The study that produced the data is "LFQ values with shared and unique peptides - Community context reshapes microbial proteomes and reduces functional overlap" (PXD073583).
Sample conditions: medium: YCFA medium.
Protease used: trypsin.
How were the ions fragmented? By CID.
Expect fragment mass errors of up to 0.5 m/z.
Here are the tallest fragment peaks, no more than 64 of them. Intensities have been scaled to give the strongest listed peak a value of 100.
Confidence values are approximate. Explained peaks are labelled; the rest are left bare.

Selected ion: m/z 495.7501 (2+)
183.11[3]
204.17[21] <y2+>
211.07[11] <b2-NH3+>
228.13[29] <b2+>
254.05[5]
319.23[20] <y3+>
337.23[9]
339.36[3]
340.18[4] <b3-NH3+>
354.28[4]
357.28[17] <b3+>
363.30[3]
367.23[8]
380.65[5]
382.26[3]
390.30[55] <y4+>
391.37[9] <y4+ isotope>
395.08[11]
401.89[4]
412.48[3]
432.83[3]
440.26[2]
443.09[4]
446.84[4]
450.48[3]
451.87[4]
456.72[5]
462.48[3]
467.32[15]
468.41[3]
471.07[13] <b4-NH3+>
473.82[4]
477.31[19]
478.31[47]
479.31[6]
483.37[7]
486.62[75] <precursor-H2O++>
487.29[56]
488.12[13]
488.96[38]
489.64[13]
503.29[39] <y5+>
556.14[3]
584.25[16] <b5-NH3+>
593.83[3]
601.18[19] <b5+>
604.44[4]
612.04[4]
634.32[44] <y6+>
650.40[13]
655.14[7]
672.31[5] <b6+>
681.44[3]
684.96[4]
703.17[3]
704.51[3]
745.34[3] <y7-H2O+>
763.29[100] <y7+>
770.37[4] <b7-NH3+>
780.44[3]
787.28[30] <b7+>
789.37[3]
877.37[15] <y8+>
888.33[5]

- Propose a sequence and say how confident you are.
  - LNEMIADGK (prob. 0.99)

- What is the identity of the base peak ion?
  Peak m/z 763.29 -> y7+: the last 7 residues (EMIADGK), charge 1+.